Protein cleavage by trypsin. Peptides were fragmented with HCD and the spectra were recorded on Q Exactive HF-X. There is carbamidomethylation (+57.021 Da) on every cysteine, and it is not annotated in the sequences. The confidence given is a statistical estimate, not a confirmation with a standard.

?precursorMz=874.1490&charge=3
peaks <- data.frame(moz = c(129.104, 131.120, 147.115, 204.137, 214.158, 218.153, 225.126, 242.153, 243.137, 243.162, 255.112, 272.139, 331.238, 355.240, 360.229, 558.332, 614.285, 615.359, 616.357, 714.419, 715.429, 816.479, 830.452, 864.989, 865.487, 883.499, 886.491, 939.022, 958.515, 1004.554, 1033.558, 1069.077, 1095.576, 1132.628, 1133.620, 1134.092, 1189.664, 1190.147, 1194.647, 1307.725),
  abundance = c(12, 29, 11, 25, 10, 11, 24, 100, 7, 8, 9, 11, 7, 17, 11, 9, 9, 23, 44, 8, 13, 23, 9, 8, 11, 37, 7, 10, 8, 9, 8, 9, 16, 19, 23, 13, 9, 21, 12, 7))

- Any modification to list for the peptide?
  Nope.

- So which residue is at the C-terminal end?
  Lysine, i.e. K.

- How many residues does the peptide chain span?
  Peptide length = 23 residues.

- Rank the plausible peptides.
  1. IQLEENQPTFLIVHQDVPGMIAK (probable)

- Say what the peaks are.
  129.104 y1-H2O, 147.115 y1, 214.158 a2, 218.153 y2, 225.126 b2-NH3, 242.153 b2, 243.137 int LE, 331.238 y3, 355.240 b3, 616.357 y6, 715.429 y7, 830.452 y8, 883.499 y16++, 939.022 y17-NH3++, 958.515 y9, 1004.554 y18++, 1069.077 y19++, 1095.576 y10, 1190.147 y21++, 1194.647 y11, 1307.725 y12
Further peaks fit a co-eluting peptide: DRPIGSFLFVGPTGVGK [z=2] - 204.137 y2, 272.139 b2, 360.229 y4, 558.332 y6, 615.359 y7, 886.491 b8, 1033.558 b9, 1132.628 b10